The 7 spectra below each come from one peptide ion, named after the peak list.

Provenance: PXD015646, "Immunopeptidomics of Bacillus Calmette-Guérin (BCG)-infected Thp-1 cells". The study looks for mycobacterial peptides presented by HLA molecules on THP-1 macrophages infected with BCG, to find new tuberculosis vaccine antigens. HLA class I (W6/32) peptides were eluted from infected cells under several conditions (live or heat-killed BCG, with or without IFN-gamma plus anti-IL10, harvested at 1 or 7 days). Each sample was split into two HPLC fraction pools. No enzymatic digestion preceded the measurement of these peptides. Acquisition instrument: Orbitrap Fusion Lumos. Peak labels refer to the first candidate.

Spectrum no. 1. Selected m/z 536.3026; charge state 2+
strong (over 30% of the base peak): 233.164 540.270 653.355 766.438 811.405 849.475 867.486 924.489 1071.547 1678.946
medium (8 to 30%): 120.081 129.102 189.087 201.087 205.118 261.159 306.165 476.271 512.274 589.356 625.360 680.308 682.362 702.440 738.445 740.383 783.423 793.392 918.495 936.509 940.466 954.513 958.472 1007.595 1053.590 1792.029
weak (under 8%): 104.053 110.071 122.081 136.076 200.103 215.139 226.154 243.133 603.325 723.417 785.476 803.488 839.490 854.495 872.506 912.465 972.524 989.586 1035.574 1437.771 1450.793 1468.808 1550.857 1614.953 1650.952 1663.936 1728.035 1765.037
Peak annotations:
104.053  imm M
110.071  imm H
205.118  y2
306.165  y3
476.271  b4-CH4SO
512.274  a4
540.270  b4
589.356  b5-CH4SO
625.360  a5
653.355  b5
702.440  b6-CH4SO
738.445  a6
766.438  b6
803.488  b7-CH4SO
839.490  a7
849.475  b7-H2O
867.486  b7
936.509  b8-H2O
954.513  b8
Call: RM[Oxidation]VHILTSV (prob. 99%)
Share of listed intensity explained: 45% | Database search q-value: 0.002

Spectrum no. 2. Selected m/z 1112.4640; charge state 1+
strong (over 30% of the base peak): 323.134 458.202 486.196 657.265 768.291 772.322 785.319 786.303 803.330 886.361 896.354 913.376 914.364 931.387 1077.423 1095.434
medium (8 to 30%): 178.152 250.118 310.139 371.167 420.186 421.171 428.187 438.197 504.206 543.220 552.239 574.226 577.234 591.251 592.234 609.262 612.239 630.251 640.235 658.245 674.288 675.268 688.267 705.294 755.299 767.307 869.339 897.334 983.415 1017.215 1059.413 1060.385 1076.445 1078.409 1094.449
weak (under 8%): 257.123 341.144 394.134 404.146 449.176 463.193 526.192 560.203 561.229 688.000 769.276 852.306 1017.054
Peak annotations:
257.123  internal QQ
310.139  y2
341.144  b3
371.167  internal NQQ
420.186  y3-H2O
428.187  internal GNQQ
438.197  y3
449.176  internal NYGN
463.193  internal YGNQ
486.196  b4-H2O
504.206  b4
543.220  b5-H2O
552.239  y4
561.229  b5
592.234  y5-NH3
609.262  y5
657.265  b6-H2O
658.245  b6-NH3
674.288  internal PNYGNQ
675.268  b6
755.299  y6-NH3
772.322  y6
785.319  b7-H2O
786.303  b7-NH3
803.330  b7
869.339  y7-NH3
886.361  y7
913.376  b8-H2O
914.364  b8-NH3
931.387  b8
983.415  y8
1094.449  p-H2O
1095.434  p-NH3
Call: EPNYGNQQY (prob. 99%)
Share of listed intensity explained: 64% | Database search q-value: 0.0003

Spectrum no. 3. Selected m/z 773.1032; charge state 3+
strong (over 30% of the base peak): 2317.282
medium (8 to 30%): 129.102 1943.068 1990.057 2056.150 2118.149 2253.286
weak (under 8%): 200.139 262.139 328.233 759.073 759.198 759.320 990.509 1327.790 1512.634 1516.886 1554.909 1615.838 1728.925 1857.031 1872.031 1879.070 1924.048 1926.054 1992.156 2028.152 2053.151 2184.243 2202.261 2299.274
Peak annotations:
200.139  b2
262.139  y2
328.233  b3
990.509  y10
1327.790  b13
1554.909  b16
1872.031  b19
1879.070  b20-CH4SO
1926.054  b20-NH3
1943.068  b20
1990.057  y20
1992.156  b21-CH4SO
2028.152  a21
2056.150  b21
2118.149  y21
2184.243  b22
2317.282  p
Call: AKKPVM[Oxidation]KGAKSGKGAVTSEALKD (prob. 90%)
Share of listed intensity explained: 81% | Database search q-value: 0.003

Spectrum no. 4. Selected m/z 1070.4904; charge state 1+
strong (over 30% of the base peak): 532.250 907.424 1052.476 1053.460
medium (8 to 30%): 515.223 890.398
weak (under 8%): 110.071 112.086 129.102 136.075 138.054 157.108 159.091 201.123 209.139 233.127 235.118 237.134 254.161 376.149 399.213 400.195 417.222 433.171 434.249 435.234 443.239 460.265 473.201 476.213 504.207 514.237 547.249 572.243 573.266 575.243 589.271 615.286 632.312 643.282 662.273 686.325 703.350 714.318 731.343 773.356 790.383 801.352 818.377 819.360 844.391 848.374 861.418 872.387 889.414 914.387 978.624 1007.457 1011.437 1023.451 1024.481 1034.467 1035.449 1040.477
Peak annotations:
112.086  imm R-NH3
136.075  imm Y
254.161  b2
376.149  internal PYD
417.222  b3
433.171  internal PYDG
504.207  internal PYDGA
532.250  b4
572.243  b5-NH3
575.243  internal PYDGAA
589.271  b5
643.282  b6-NH3
703.350  a7
714.318  b7-NH3
731.343  b7
790.383  a8
801.352  b8-NH3
818.377  b8
861.418  a9
872.387  b9-NH3
889.414  b9
914.387  y9
1052.476  p-H2O
1053.460  p-NH3
Call: RPYDGAASAY (prob. 99%)
Share of listed intensity explained: 60% | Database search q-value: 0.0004

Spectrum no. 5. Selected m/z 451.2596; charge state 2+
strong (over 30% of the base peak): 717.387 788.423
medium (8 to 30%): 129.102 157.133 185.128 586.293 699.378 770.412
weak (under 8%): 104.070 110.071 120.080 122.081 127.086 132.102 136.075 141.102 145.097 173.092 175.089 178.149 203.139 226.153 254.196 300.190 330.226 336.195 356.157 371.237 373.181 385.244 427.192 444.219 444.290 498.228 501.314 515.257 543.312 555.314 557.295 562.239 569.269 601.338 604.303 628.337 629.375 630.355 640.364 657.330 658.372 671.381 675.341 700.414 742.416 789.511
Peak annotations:
132.102  y1
157.133  a2
185.128  b2
203.139  y2
373.181  internal SER
444.219  internal ASER
501.314  y5
557.295  b5
628.337  b6
630.355  y6
671.381  a7
699.378  b7
717.387  y7
742.416  a8
770.412  b8
788.423  y8
Call: IASERAAAL (prob. 99%)
Share of listed intensity explained: 75% | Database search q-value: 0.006

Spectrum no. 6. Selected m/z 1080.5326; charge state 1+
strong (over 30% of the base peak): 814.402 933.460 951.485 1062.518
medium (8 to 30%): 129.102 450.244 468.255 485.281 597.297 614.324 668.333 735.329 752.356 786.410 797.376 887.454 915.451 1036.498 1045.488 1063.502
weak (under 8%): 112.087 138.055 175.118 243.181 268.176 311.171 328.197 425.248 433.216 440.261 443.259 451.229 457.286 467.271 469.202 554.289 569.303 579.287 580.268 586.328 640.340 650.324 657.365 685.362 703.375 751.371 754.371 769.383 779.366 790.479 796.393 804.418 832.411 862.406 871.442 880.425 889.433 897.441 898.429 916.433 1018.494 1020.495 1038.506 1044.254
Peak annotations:
112.087  imm R-NH3
457.286  a4
467.271  b4-H2O
468.255  b4-NH3
485.281  b4
586.328  a5
597.297  b5-NH3
614.324  b5
657.365  a6
668.333  b6-NH3
685.362  b6
735.329  y6-NH3
752.356  y6
786.410  a7
796.393  b7-H2O
797.376  b7-NH3
814.402  b7
887.454  a8
897.441  b8-H2O
898.429  b8-NH3
915.451  b8
951.485  y8
1062.518  p-H2O
1063.502  p-NH3
Call: EAKREAETF (prob. 99%)
Share of listed intensity explained: 57% | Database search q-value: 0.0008

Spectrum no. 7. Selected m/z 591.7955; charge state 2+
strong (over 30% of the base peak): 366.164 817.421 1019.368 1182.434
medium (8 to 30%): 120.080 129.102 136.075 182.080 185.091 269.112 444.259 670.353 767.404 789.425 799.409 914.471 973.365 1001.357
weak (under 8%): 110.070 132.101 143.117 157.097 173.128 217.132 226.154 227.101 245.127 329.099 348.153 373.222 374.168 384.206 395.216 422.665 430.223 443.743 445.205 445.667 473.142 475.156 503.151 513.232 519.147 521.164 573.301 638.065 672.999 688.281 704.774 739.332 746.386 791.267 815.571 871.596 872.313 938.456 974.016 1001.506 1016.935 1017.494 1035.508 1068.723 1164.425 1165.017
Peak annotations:
120.080  imm F
136.075  imm Y
157.097  internal PS-CO
182.080  y1
185.091  internal PS
217.132  a2
226.154  internal PK
227.101  internal PE
245.127  b2
269.112  y2
348.153  y3-H2O
366.164  y3
373.222  b3
374.168  internal PEF
444.259  b4
445.205  internal APEF
513.232  y4
670.353  b6
739.332  y6
789.425  a7
799.409  b7-H2O
817.421  b7
914.471  b8
938.456  y8
1001.506  b9
1017.494  y9-H2O
1035.508  y9
Call: FPKAPEFPSY (prob. 99%)
Share of listed intensity explained: 56% | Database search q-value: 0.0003